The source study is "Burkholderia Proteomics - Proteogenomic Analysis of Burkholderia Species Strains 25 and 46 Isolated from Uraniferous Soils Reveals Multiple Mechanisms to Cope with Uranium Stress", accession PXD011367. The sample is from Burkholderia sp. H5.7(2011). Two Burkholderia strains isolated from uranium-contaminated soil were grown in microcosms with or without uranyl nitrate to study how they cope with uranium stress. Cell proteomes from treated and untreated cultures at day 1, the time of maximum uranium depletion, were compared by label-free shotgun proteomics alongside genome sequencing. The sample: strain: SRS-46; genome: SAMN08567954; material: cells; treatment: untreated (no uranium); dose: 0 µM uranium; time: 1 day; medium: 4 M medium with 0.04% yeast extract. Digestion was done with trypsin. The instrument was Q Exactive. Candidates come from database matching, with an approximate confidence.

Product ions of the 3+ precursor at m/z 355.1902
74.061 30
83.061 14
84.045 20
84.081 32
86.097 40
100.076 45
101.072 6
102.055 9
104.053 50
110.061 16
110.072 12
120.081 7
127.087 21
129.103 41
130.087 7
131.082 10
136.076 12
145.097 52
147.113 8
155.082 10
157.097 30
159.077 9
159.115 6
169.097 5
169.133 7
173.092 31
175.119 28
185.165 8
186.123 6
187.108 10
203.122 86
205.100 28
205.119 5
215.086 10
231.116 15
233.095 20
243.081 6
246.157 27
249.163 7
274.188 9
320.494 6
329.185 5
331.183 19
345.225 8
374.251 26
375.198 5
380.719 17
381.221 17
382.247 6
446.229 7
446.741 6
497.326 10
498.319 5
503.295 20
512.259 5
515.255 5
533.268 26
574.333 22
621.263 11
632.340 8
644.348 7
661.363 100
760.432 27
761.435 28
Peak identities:
mz,ion
147.113,y_1 +K
74.061,y_1^2+
374.251,y_3 +AR
503.295,y_4 +E
574.333,y_5 +A
661.363,y_6 +S
331.183,y_6^2+
760.432,y_7 +V
380.719,y_7^2+
173.092,b_2 +AT
129.103,y_1-H2O
130.087,y_1-NH3
155.082,b_2-H2O
145.097,a_2
84.045,Imm-E-H2O
84.081,Imm-K-NH3
102.055,Imm-E
104.053,Imm-M
Possible sequences:
#1 ATMVSAEARK (0.99)
Modified residues: none
Formula: C43H78N14O15S
Mass error: -0.4 ppm
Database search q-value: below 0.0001